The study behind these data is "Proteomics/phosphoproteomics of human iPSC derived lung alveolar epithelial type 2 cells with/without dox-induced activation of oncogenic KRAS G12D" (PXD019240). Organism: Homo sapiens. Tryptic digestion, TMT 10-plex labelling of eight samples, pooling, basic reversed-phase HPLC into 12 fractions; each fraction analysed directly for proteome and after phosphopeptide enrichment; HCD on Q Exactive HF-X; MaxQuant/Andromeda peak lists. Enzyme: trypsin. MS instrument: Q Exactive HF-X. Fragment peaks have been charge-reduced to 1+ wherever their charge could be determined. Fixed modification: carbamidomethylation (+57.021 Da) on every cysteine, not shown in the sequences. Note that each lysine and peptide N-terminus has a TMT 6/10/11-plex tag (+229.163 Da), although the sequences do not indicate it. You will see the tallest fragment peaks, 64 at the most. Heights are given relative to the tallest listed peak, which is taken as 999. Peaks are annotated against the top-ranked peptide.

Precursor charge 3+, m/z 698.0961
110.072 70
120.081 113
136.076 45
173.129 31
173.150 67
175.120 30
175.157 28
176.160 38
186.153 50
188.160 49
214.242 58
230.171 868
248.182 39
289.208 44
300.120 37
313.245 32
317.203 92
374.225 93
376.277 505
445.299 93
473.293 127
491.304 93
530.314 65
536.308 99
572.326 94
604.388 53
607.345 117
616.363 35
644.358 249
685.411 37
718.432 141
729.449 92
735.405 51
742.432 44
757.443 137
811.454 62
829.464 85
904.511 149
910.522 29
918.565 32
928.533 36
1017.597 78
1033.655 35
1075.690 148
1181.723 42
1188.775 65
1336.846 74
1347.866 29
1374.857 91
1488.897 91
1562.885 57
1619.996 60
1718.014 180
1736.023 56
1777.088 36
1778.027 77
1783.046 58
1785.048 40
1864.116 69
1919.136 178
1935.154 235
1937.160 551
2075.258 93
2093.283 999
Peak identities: 376.277 -> y1 +K; 491.304 -> y2 +D; 604.388 -> y3 +L; 718.432 -> y4 +N; 1075.690 -> y5 +K; 1188.775 -> y6 +I; 1619.996 -> y10; 317.203 -> b1 +S; 374.225 -> b2 +G; 473.293 -> b3 +V; 530.314 -> b4 +G; 644.358 -> b5 +N; 757.443 -> b6 +I; 904.511 -> b7 +F; 1017.597 -> b8 +I; 1374.857 -> b9 +K; 1488.897 -> b10 +N; 289.208 -> a1; 445.299 -> a3; 616.363 -> a5; 729.449 -> a6; 120.081 -> F immonium; 230.171 -> whole tag
Candidate: SGVGNIFIKNLDK, probability 99%
Molecular formula: C87[13C]12H165N20[15N]3O25
Theoretical neutral mass: 2091.2661 Da
Precursor mass error: +0.2 ppm
Bond coverage: 12 of 12
Observed mass: 2091.266 Da
Residues whose order the peaks leave open: none